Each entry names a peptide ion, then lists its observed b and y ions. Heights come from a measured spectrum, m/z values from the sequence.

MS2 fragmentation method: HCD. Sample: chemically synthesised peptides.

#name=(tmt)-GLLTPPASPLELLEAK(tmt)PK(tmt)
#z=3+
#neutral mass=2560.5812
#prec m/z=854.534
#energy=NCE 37
* 287.192 (7) "b1"
* 376.276 (44) "y1"
* 400.276 (40) "b2"
* 415.797 (8) "y3²⁺"
* 451.315 (12) "y4²⁺"
* 473.328 (85) "y2"
* 513.360 (46) "b3"
* 515.837 (7) "y5²⁺"
* 572.379 (8) "y6²⁺"
* 614.407 (100) "b4"
* 628.921 (9) "y7²⁺"
* 798.510 (23) "y10²⁺"
* 830.586 (15) "y3"
* 879.550 (10) "b7"
* 901.624 (14) "y4"
* 926.071 (8) "y13²⁺"
* 966.582 (41) "b8"
* 974.598 (76) "y14²⁺"
* 1025.122 (7) "y15²⁺"
* 1030.666 (22) "y5"
* 1045.137 (13) "b16²⁺"
* 1143.750 (18) "y6"
* 1256.834 (9) "y7"
* 1305.762 (5) "b11"

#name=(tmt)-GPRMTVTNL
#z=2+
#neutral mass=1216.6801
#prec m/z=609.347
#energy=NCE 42
* 132.102 (29) "y1"
* 246.145 (49) "y2"
* 287.192 (57) "b1"
* 336.197 (18) "b4²⁺"
* 347.193 (12) "y3"
* 386.720 (82) "b5²⁺"
* 436.255 (37) "b6²⁺"
* 486.779 (80) "b7²⁺"
* 540.346 (20) "b3"
* 543.800 (100) "b8²⁺"
* 671.386 (12) "b4"
* 772.434 (27) "b5"
* 834.450 (8) "y7"
* 871.502 (22) "b6"
* 972.550 (18) "b7"
* 1086.593 (14) "b8"

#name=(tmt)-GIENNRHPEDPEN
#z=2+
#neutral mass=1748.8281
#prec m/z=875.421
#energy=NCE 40
* 287.192 (19) "b1"
* 359.156 (14) "y3"
* 400.276 (15) "b2"
* 457.256 (23) "b6²⁺"
* 525.786 (12) "b7²⁺"
* 529.318 (14) "b3"
* 638.833 (30) "b9²⁺"
* 643.361 (9) "b4"
* 696.347 (100) "b10²⁺"
* 700.278 (4) "y6"
* 757.404 (12) "b5"
* 913.505 (14) "b6"
* 1050.564 (3) "b7"

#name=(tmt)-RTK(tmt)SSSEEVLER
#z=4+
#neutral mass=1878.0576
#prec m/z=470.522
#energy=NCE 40
* 175.119 (100) "y1"
* 193.639 (4) "b1²⁺"
* 209.126 (3) "y3²⁺"
* 244.163 (2) "b2²⁺"
* 282.197 (2) "b3³⁺"
* 304.162 (32) "y2"
* 311.208 (4) "b4³⁺"
* 340.219 (2) "b5³⁺"
* 369.229 (6) "b6³⁺"
* 412.243 (37) "b7³⁺"
* 417.246 (85) "y3"
* 455.258 (86) "b8³⁺"
* 487.319 (13) "b2"
* 488.280 (24) "b9³⁺"
* 509.824 (2) "b5²⁺"
* 516.314 (47) "y4"
* 525.975 (5) "b10³⁺"
* 553.340 (5) "b6²⁺"
* 568.989 (14) "b11³⁺"
* 617.861 (19) "b7²⁺"
* 645.357 (27) "y5"
* 682.383 (63) "b8²⁺"
* 696.880 (2) "y10²⁺"
* 731.917 (14) "b9²⁺"
* 747.404 (3) "y11²⁺"
* 774.399 (7) "y6"
* 861.431 (6) "y7"
* 948.463 (3) "y8"
* 1035.495 (2) "y9"

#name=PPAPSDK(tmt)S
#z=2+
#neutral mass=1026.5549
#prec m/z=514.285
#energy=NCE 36
* 195.113 (14) "b2"
* 266.150 (22) "b3"
* 363.203 (1) "b4"
* 381.713 (100) "y5²⁺"
* 417.232 (12) "y6²⁺"
* 461.763 (4) "b7²⁺"
* 463.308 (19) "y2"
* 465.758 (31) "y7²⁺"
* 565.262 (6) "b6"
* 578.335 (7) "y3"
* 665.367 (17) "y4"
* 762.419 (76) "y5"
* 833.457 (29) "y6"
* 930.509 (20) "y7"

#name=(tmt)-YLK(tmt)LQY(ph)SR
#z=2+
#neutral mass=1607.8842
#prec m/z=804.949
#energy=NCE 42
* 175.119 (61) "y1"
* 262.151 (21) "y2"
* 393.234 (100) "b1"
* 488.833 (13) "b4²⁺"
* 505.181 (20) "y3"
* 506.318 (50) "b2"
* 552.294 (4) "y6²⁺"
* 552.863 (32) "b5²⁺"
* 608.836 (5) "y7²⁺"
* 633.239 (14) "y4"
* 674.378 (5) "b6²⁺"
* 717.894 (6) "b7²⁺"
* 746.323 (29) "y5"
* 863.576 (24) "b3"
* 976.660 (8) "b4"
* 1103.581 (6) "y6"
* 1216.665 (10) "y7"

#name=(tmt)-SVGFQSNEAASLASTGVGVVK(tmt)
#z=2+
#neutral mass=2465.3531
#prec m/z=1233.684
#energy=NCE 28
* 317.202 (14) "b1"
* 376.276 (100) "y1"
* 416.271 (23) "b2"
* 473.292 (9) "b3"
* 475.344 (49) "y2"
* 574.413 (13) "y3"
* 620.361 (22) "b4"
* 631.434 (62) "y4"
* 730.502 (9) "y5"
* 748.419 (29) "b5"
* 787.524 (36) "y6"
* 835.451 (7) "b6"
* 888.572 (21) "y7"
* 949.494 (16) "b7"
* 975.604 (58) "y8"
* 1046.641 (37) "y9"
* 1078.537 (32) "b8"
* 1149.574 (24) "b9"
* 1159.725 (21) "y10"
* 1220.611 (44) "b10"
* 1246.757 (40) "y11"
* 1307.643 (16) "b11"
* 1317.794 (23) "y12"
* 1388.831 (23) "y13"
* 1420.727 (21) "b12"
* 1491.764 (41) "b13"
* 1578.796 (8) "b14"
* 1631.917 (8) "y15"
* 1679.844 (8) "b15"
* 1718.949 (10) "y16"
* 1835.934 (9) "b17"

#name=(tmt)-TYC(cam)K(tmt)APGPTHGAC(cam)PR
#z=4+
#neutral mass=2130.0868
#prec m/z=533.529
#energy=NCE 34
* 175.119 (15) "y1"
* 272.172 (5) "y2"
* 331.218 (3) "b1"
* 349.164 (60) "y6²⁺"
* 432.202 (4) "y3"
* 448.214 (12) "y8²⁺"
* 503.239 (11) "y4"
* 506.289 (26) "b4²⁺"
* 524.618 (14) "b10³⁺"
* 525.251 (15) "y10²⁺"
* 541.807 (61) "b5²⁺"
* 543.625 (12) "b11³⁺"
* 560.261 (100) "y5"
* 567.305 (7) "b12³⁺"
* 618.844 (75) "b7²⁺"
* 652.999 (5) "b14³⁺"
* 697.320 (26) "y6"
* 717.894 (62) "b9²⁺"
* 798.368 (8) "y7"

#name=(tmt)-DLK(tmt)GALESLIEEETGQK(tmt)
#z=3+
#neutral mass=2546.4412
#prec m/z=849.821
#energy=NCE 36
* 331.705 (1) "y4²⁺"
* 345.197 (11) "b1"
* 376.276 (28) "y1"
* 408.273 (6) "b3²⁺"
* 436.784 (4) "b4²⁺"
* 472.302 (18) "b5²⁺"
* 504.334 (13) "y2"
* 528.845 (20) "b6²⁺"
* 561.356 (42) "y3"
* 593.366 (52) "b7²⁺"
* 636.882 (100) "b8²⁺"
* 662.403 (45) "y4"
* 693.424 (95) "b9²⁺"
* 749.966 (52) "b10²⁺"
* 791.446 (30) "y5"
* 814.487 (52) "b11²⁺"
* 872.561 (2) "b4"
* 879.008 (32) "b12²⁺"
* 920.489 (35) "y6"
* 943.530 (24) "b13²⁺"
* 994.054 (8) "b14²⁺"
* 1022.564 (3) "b15²⁺"
* 1045.591 (2) "y15²⁺"
* 1049.531 (52) "y7"
* 1056.682 (4) "b6"
* 1086.594 (3) "b16²⁺"
* 1102.133 (6) "y16²⁺"
* 1162.615 (27) "y8"
* 1185.724 (7) "b7"
* 1272.756 (7) "b8"
* 1275.699 (6) "y9"
* 1362.731 (8) "y10"
* 1385.840 (7) "b9"
* 1491.774 (3) "y11"
* 1498.925 (4) "b10"
* 1604.858 (1) "y12"
* 1627.967 (2) "b11"
* 1732.917 (2) "y14"

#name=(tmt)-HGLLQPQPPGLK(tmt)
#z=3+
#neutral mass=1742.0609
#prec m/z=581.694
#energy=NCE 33
* 269.171 (4) "b3²⁺"
* 322.221 (23) "y4²⁺"
* 325.713 (8) "b4²⁺"
* 367.229 (5) "b1"
* 370.747 (100) "y5²⁺"
* 376.276 (7) "y1"
* 389.742 (26) "b5²⁺"
* 424.251 (4) "b2"
* 438.269 (4) "b6²⁺"
* 483.303 (1) "y7²⁺"
* 489.360 (2) "y2"
* 502.298 (2) "b7²⁺"
* 537.335 (15) "b3"
* 546.381 (8) "y3"
* 643.434 (19) "y4"
* 650.419 (15) "b4"
* 740.487 (35) "y5"
* 778.477 (26) "b5"
* 965.598 (1) "y7"
* 1003.589 (5) "b7"

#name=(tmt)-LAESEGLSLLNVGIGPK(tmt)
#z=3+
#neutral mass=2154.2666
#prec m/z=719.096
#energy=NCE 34
* 237.168 (3) "y2²⁺"
* 343.254 (3) "b1"
* 376.276 (13) "y1"
* 414.291 (3) "b2"
* 473.328 (56) "y2"
* 530.350 (100) "y3"
* 543.334 (8) "b3"
* 630.366 (3) "b4"
* 643.434 (18) "y4"
* 700.456 (79) "y5"
* 759.409 (13) "b5"
* 799.524 (10) "y6"
* 816.430 (21) "b6"
* 913.567 (18) "y7"
* 929.514 (23) "b7"
* 1016.546 (23) "b8"
* 1129.630 (18) "b9"
* 1242.714 (8) "b10"
* 1356.757 (3) "b11"